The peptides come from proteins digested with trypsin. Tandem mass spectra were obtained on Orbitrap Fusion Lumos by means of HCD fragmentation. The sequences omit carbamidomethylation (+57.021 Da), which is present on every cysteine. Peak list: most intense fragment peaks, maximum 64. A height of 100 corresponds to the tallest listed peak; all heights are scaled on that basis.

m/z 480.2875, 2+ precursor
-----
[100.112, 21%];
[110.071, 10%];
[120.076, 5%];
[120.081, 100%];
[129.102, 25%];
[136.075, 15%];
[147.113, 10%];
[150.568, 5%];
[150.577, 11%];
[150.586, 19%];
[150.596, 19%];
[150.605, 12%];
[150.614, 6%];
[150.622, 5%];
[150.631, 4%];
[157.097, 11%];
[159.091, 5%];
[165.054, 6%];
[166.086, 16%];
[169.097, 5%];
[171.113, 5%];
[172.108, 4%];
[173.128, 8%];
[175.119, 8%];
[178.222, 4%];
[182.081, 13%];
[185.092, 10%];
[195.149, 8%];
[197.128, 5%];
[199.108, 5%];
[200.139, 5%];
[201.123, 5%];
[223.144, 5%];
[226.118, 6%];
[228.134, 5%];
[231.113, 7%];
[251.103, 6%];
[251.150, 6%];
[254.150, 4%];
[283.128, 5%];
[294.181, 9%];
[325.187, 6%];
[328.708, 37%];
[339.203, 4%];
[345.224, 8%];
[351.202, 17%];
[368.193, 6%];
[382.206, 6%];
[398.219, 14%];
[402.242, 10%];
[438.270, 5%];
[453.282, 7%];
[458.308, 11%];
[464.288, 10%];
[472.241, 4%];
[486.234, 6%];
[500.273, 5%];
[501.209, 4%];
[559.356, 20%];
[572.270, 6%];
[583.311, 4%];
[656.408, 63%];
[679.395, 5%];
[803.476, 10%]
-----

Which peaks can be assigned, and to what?
ion	m/z
y1	175.119
y3	345.224
y4	458.308
y5	559.356
y6	656.408
y6++	328.708
y7	803.476
y7++	402.242
b2	157.097
a2	129.102
int. IG	171.113
int. PT	199.108
immonium F	120.081

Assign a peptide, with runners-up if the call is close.
GVFPTLIGR
Confidence: almost certain, 99%
Other possibilities: none found